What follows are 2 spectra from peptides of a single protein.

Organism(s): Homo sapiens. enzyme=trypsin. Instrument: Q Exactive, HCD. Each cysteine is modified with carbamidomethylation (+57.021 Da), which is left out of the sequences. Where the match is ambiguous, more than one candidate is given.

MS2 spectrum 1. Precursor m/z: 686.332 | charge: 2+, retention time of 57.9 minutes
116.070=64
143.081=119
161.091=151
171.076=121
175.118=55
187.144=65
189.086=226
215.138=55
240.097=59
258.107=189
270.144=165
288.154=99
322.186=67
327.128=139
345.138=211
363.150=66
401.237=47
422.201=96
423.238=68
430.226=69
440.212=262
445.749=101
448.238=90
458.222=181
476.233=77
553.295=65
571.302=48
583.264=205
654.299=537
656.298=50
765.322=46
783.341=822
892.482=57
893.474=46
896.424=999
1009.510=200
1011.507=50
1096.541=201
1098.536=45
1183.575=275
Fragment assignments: 175.118 y1, 322.186 y2, 583.264 y4, 654.299 y5, 783.341 y6, 896.424 y7, 1009.510 y8, 1096.541 y9, 1183.575 y10, 189.086 b2, 363.150 b4, 476.233 b5, 171.076 b2-H2O, 258.107 b3-H2O, 345.138 b4-H2O, 458.222 b5-H2O, 571.302 b6-H2O, 161.091 a2, 448.238 a5, 270.144 int. SSL-H2O, 288.154 int. SSL, 401.237 int. SSLL
Ranking:
* STSSLLEACTFR	confident, 99%

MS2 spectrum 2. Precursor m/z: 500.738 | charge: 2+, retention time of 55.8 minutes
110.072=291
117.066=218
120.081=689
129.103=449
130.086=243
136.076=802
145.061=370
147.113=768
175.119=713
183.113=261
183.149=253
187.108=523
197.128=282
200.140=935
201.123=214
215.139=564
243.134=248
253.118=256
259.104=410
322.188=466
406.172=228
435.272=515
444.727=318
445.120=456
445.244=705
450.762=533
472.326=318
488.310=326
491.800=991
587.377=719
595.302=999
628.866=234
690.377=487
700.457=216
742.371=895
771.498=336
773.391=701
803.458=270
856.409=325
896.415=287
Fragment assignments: 175.119 y1, 322.188 y2, 435.272 y3, 595.302 y4, 742.371 y5, 856.409 y6, 145.061 b2, 259.104 b3, 406.172 b4, 896.415 y7-NH3, 117.066 a2, 120.081 immonium F
Ranking:
* SGNFCLFR	confident, 99%

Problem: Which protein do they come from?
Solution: Serotransferrin (TF, P02787).

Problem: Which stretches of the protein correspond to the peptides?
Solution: SGNFCLFR (635-642), STSSLLEACTFR (685-696).

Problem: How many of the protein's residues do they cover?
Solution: 3% of the protein: 20 of 698 residues.